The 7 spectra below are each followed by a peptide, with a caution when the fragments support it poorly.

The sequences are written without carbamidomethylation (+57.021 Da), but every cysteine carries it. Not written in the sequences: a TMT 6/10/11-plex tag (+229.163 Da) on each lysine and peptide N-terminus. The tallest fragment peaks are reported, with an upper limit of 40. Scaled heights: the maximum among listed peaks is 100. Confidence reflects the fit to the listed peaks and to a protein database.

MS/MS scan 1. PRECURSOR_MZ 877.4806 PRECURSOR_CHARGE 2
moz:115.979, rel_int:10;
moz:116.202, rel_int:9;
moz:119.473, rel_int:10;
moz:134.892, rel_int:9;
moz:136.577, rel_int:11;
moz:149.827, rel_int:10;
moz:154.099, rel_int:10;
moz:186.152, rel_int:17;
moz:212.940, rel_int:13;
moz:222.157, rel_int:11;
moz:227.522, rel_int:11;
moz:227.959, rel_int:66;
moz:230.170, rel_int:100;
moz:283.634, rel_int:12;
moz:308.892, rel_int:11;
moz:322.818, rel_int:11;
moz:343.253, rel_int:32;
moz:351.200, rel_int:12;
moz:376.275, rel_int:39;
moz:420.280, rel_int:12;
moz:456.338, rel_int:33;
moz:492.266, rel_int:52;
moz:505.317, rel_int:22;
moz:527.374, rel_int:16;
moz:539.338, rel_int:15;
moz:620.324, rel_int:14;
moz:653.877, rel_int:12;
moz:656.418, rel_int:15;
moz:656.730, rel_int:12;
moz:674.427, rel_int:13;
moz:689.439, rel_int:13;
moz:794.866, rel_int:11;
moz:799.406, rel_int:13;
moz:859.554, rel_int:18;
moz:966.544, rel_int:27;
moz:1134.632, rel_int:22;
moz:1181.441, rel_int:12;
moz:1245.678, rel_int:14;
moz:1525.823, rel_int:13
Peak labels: [(230.170, "whole tag"), (376.275, "y1"), (492.266, "b2"), (539.338, "y2"), (620.324, "b3"), (966.544, "y7"), (1134.632, "y9")]
First choice: FDQPAPAGTTYK
How sure: very likely
Next best: none
PTMs: only the fixed ones; Precursor error: +0.8 ppm; Share of listed intensity explained: 35%; Measured neutral mass: 1752.947 Da; Order taken from the database: F1-D2, P4-A5, P6-T10

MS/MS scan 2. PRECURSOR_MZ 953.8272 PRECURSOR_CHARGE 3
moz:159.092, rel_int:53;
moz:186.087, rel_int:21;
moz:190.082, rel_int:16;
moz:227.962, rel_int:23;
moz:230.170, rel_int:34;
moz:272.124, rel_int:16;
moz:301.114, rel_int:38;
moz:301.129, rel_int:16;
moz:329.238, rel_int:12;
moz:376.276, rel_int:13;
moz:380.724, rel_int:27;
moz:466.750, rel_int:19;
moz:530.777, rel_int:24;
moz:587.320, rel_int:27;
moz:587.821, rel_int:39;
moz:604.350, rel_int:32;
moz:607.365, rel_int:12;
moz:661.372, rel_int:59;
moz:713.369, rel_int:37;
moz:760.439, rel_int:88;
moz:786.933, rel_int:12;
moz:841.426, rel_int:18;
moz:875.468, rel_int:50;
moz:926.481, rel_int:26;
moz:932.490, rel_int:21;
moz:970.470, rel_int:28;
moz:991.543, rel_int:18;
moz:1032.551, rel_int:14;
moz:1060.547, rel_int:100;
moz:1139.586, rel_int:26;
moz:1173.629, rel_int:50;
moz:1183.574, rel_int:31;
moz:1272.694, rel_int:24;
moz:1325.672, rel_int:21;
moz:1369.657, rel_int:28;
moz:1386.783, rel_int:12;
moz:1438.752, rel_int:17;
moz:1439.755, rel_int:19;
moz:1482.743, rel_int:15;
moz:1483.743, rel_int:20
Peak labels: none
First choice: no reliable match
Measured neutral mass: 2858.460 Da

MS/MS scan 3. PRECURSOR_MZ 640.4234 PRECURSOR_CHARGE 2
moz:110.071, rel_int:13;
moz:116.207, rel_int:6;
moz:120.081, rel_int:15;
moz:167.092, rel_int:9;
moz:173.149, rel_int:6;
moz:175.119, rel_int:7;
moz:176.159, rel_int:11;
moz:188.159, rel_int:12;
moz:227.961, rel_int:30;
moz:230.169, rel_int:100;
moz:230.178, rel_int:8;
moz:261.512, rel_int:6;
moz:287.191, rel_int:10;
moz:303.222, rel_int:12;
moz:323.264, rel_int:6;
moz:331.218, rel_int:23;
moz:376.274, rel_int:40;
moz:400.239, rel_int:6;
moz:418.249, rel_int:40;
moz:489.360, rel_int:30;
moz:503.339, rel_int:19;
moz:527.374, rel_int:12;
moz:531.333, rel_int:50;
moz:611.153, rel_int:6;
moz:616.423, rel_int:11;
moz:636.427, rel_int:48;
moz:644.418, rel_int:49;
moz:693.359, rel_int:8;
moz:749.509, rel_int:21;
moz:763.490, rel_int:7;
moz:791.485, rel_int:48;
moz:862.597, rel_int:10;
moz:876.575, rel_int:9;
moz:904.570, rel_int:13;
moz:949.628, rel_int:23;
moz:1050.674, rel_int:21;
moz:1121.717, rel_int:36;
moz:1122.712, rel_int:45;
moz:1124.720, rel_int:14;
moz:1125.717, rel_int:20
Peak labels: [(120.081, "imm(F)"), (230.169, "whole tag"), (303.222, "a1"), (331.218, "b1"), (376.274, "y1"), (400.239, "b2-H2O"), (418.249, "b2"), (489.360, "y2"), (503.339, "a3"), (531.333, "b3"), (616.423, "a4"), (636.427, "y3"), (644.418, "b4"), (749.509, "y4"), (763.490, "a5"), (791.485, "b5"), (862.597, "y5"), (876.575, "a6"), (904.570, "b6"), (949.628, "y6")]
First choice: TSLLFLK
How sure: very likely
Next best: none
PTMs: only the fixed ones; Precursor error: +0.4 ppm; Share of listed intensity explained: 67%; Protein match: Nuclear pore membrane glycoprotein 210 (Gp210, A1Z6H7); Measured neutral mass: 1278.832 Da; Order taken from the database: none

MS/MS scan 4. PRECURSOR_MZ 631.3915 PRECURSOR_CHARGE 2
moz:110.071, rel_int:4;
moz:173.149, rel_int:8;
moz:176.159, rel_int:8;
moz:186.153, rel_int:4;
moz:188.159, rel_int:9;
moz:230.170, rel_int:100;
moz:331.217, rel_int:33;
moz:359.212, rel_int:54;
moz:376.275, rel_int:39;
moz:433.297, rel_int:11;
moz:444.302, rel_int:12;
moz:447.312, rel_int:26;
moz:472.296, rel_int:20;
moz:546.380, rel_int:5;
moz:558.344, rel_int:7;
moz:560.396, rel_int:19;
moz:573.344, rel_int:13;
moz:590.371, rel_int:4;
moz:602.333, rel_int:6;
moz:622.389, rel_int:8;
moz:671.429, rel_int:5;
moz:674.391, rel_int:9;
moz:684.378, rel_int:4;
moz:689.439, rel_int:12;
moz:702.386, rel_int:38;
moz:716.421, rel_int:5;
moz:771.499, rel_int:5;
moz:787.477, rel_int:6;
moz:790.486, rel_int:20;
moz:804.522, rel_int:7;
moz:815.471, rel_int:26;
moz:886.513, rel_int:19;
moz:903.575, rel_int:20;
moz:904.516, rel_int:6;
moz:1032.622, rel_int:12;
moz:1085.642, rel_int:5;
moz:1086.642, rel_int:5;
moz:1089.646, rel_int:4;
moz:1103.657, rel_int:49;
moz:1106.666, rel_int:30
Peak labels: [(230.170, "whole tag"), (331.217, "a1"), (359.212, "b1"), (376.275, "y1"), (444.302, "a2"), (447.312, "y2"), (472.296, "b2"), (560.396, "y3"), (573.344, "b3"), (622.389, "prec-H2O++"), (671.429, "y4-H2O"), (674.391, "a4"), (684.378, "b4-H2O"), (689.439, "y4"), (702.386, "b4"), (787.477, "a5"), (790.486, "y5"), (815.471, "b5"), (886.513, "b6"), (903.575, "y6")]
First choice: ELTELAK
How sure: very likely
Next best: none
PTMs: only the fixed ones; Precursor error: -0.8 ppm; Share of listed intensity explained: 71%; Measured neutral mass: 1260.768 Da; Order taken from the database: none

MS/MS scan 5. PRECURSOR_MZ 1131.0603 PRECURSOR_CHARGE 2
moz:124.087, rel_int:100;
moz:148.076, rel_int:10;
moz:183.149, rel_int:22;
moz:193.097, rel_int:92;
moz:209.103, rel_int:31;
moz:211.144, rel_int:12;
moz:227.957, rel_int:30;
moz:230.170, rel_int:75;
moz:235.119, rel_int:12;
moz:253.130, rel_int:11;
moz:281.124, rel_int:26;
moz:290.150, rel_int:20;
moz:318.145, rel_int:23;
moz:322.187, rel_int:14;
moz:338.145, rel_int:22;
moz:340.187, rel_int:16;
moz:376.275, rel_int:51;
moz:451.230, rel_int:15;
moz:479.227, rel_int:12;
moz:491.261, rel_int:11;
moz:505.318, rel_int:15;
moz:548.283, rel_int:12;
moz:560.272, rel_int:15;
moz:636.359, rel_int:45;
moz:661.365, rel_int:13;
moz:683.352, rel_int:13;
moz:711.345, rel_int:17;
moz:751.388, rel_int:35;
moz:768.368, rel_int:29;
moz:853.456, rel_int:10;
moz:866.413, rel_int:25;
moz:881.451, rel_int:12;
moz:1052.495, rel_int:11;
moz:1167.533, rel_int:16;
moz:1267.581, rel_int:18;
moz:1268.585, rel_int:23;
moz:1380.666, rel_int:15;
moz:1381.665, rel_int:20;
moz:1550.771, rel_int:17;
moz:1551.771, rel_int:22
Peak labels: none
First choice: unassigned
Measured neutral mass: 2260.106 Da

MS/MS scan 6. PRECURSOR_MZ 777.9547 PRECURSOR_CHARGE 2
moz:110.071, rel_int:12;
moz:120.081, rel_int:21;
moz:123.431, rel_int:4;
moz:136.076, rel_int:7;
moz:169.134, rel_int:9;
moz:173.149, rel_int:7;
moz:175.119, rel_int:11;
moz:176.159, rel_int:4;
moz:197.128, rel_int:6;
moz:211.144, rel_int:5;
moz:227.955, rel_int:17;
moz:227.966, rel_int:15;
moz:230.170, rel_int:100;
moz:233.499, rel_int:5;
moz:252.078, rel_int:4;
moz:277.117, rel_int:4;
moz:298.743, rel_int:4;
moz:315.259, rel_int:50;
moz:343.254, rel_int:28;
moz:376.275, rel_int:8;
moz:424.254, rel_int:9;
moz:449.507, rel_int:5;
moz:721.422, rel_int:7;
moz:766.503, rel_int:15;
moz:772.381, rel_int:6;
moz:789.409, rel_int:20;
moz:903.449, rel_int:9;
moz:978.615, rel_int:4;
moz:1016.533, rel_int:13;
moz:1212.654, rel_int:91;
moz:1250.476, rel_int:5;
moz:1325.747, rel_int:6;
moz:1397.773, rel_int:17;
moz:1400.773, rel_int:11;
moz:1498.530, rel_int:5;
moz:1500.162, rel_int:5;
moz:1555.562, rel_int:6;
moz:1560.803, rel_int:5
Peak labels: [(169.134, "internal-PV-CO"), (175.119, "y1"), (197.128, "internal-PV"), (211.144, "internal-PL"), (230.170, "whole tag"), (315.259, "a1"), (343.254, "b1"), (424.254, "internal-PVLN"), (766.503, "b5"), (772.381, "y6-NH3"), (789.409, "y6"), (903.449, "y7"), (1016.533, "y8"), (1212.654, "y10")]
First choice: IPVLNPLSWMR
How sure: very likely
Next best: none
PTMs: only the fixed ones; Precursor error: -0.4 ppm; Share of listed intensity explained: 67%; Protein match: Probable ribosome production factor 1 (CG6712, Q9VKB4); Measured neutral mass: 1553.895 Da; Order taken from the database: P2-V3, P6-M10

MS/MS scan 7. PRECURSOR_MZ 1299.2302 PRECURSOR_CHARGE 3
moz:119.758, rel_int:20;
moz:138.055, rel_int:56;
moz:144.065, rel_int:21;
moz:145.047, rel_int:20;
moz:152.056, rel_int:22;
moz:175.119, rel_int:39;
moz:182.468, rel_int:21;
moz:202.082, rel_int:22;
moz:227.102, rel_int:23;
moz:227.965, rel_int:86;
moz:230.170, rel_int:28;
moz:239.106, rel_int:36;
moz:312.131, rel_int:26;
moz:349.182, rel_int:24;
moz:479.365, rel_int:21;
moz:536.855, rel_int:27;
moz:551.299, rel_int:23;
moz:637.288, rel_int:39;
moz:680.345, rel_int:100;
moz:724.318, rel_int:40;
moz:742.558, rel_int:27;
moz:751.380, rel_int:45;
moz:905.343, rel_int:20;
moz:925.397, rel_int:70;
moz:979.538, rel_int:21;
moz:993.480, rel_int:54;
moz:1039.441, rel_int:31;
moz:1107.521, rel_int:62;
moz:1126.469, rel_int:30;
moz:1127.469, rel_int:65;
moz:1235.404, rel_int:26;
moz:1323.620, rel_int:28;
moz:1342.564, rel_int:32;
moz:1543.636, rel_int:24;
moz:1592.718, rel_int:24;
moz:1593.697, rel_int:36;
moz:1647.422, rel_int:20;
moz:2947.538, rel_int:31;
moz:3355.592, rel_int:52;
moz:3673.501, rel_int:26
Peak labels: none
First choice: no confident match
Measured neutral mass: 3894.669 Da

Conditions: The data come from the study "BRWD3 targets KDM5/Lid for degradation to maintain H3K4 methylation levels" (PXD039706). The biological material was derived from Drosophila melanogaster. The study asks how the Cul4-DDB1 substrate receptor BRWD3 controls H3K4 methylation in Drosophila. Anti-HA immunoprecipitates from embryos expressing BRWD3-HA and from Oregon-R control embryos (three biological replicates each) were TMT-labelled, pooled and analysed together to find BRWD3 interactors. Experimental condition: material: embryos; time: 18-24 h after egg laying; extract: anti-HA immunoprecipitation; mixed conditions: BRWD3-HA IP and Oregon-R control IP, 3 replicates each. Digest: trypsin. Spectra were acquired by HCD fragmentation; the instrument was Orbitrap Fusion.